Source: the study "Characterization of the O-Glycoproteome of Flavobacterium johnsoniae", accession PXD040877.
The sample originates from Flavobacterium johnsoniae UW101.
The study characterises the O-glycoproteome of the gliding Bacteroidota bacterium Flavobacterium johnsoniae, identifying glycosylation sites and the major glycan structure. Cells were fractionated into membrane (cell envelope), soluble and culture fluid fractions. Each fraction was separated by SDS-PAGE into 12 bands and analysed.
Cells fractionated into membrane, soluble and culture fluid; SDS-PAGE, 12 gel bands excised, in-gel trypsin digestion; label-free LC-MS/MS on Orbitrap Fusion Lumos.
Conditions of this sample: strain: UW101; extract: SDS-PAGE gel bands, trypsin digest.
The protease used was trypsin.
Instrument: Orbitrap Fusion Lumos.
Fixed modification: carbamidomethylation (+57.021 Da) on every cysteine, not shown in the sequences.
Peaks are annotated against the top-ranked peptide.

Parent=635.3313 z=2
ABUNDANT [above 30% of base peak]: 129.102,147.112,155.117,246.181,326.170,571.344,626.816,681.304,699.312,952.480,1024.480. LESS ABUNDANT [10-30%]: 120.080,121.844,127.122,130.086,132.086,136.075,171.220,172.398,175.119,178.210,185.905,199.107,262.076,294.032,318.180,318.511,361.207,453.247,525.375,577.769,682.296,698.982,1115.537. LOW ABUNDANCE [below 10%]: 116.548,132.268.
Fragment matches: a(1) at 127.122 | y(1)-H2O at 129.102 | y(1)-NH3 at 130.086 | Imm-Y at 136.075 | y(1) at 147.112 | b(1) at 155.117 | y(2) at 246.181 | b(2) at 318.180 | PID internal at 326.170 | y(3) at 361.207 | a(3) at 453.247 | y(5) at 571.344 | precursor-NH3++ at 626.816 | b(5)-H2O at 681.304 | b(5) at 699.312 | y(8) at 952.480 | b(8) at 1024.480 | y(9) at 1115.537
First choice: (+26.02)-KYYSMPIDVK
Confidence in the match: good, 90%
Other candidates: none in contention
Calculated monoisotopic mass: 1268.6475 Da; Mass error: +0.4 ppm; Intensity explained: 75%; Bonds covered: 6 of 9; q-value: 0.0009; Protein match: Metallophosphoesterase (Fjoh_4929, A5FA43); Taxon: Flavobacterium johnsoniae